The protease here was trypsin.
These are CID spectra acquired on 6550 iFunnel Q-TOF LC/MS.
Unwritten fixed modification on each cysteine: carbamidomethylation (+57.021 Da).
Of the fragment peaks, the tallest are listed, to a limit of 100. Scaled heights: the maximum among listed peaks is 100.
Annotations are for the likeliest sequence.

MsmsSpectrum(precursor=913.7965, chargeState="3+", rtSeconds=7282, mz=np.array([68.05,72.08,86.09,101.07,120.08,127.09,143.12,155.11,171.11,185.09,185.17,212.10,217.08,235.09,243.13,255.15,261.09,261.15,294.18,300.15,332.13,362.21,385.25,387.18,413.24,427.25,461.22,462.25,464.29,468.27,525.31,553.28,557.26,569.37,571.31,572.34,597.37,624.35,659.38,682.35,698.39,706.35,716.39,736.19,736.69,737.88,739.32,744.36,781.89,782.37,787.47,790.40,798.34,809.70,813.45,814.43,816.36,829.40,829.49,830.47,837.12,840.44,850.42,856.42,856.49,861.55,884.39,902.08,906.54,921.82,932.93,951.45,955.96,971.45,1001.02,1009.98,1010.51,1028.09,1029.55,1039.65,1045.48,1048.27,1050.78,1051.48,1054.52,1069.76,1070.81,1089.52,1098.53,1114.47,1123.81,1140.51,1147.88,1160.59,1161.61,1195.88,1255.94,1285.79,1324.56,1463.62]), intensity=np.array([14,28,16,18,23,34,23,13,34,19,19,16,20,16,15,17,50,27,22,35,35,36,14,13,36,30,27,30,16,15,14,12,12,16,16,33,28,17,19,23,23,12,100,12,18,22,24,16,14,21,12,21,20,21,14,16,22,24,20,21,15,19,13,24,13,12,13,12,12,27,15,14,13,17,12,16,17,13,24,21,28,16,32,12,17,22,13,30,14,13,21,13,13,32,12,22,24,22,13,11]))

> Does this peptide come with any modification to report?
No, nothing to report.

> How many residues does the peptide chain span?
Length: 26 residues.

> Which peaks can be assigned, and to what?
imm V at 72.08, imm F at 120.08, a2 at 143.12, b2 at 171.11, y2 at 261.15, b3 at 300.15, int MEA at 332.13, y3 at 362.21, b4 at 413.24, a6 at 569.37, y5 at 572.34, b6 at 597.37, y6 at 659.38, y7-H2O at 698.39, y7 at 716.39, b8 at 813.45, y8 at 829.49, y10 at 1029.55, y21-H2O(2+) at 1098.53, y11 at 1160.59

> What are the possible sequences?
GIELIASENFTSFAVMEALGSPLTNK 90%

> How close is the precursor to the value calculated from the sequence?
Theoretical m/z = 913.8018, thus error = -5.8 ppm.

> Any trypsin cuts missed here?
None.

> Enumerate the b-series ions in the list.
b2, b3, b4, b6 and b8.

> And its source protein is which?
Serine hydroxymethyltransferase (L484_026837, W9RUJ2, Morus notabilis), residues 33 to 58.